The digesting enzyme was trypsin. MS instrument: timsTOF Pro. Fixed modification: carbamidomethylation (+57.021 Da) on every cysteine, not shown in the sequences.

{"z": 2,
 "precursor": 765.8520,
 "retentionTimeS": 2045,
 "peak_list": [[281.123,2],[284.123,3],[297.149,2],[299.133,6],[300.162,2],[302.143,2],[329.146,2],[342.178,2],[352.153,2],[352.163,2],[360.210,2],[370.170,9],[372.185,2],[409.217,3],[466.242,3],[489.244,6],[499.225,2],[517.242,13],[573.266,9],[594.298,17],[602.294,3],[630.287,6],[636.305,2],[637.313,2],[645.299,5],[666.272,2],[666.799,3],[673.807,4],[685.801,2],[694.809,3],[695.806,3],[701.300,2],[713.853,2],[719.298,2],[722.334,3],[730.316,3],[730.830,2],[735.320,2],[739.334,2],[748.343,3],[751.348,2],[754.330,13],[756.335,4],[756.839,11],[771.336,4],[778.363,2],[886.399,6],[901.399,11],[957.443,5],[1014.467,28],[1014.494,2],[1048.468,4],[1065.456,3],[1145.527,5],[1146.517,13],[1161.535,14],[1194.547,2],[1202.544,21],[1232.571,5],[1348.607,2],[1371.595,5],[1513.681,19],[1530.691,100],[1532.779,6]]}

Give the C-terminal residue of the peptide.
That is arginine (R).

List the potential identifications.
SPNAFGASYFEQGR (near certain, 99%)

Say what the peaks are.
281.123 (b3-H2O); 299.133 (b3); 342.178 (a4); 352.163 (b4-H2O); 370.170 (b4); 489.244 (y4); 499.225 (b5-H2O); 517.242 (b5); 636.305 (y5); 645.299 (b7); 673.807 (y12²⁺); 722.334 (y13²⁺); 756.839 (precursor-H2O²⁺); 886.399 (y7); 957.443 (y8); 1014.467 (y9); 1161.535 (y10); 1232.571 (y11); 1530.691 (precursor)
Further peaks fit a co-eluting peptide: AAGEGPFFCGAGAYR (2+), giving 329.146 (b4); 409.217 (y3); 466.242 (y4); 594.298 (y6); 630.287 (b7); 754.330 (y7); 901.399 (y8); 1048.468 (y9); 1145.527 (y10); 1202.544 (y11)